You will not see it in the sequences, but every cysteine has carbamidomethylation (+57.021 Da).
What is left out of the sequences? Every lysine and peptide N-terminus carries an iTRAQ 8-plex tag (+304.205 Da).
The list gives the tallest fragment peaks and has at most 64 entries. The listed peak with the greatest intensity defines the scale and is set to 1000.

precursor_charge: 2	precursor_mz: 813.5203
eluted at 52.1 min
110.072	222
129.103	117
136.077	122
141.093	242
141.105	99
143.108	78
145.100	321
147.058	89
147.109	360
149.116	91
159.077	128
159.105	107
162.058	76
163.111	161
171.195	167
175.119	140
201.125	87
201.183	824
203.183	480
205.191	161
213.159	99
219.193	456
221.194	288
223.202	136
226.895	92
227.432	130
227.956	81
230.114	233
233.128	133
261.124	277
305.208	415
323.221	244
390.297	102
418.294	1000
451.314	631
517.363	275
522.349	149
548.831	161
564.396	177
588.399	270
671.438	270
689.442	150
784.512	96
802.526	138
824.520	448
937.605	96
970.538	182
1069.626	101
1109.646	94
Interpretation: IVATLPYIK [confident, 99%]
Modified residues: only the fixed ones; Elemental formula: C64[13C]14H132N16[15N]2O18; Calculated mass: 1625.0377 Da; Mass error: -7.2 ppm; Intensity explained: 38%; Bonds covered: 7 of 8; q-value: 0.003; Protein match: DNA-directed RNA polymerase subunit beta (POLR2B, A0A8C2P896); Position in protein: 305-313; Measured neutral mass: 1625.026 Da
Interpreted peaks: 136.077 (imm Y); 305.208 (whole tag); 390.297 (a1+); 418.294 (b1+); 451.314 (y1+); 517.363 (b2+); 564.396 (y2+); 588.399 (b3+); 671.438 (b4-H2O+); 689.442 (b4+); 784.512 (b5-H2O+); 802.526 (b5+); 824.520 (y4+); 937.605 (y5+)

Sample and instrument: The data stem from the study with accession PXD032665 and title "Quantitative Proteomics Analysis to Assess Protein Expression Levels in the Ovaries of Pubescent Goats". Organism(s): Capra hircus. The sample: strain: Anhui white goat; material: ovary; itraq mix: prepubertal and pubertal ovaries. Proteolysis: trypsin. Instrument of acquisition: Q Exactive HF.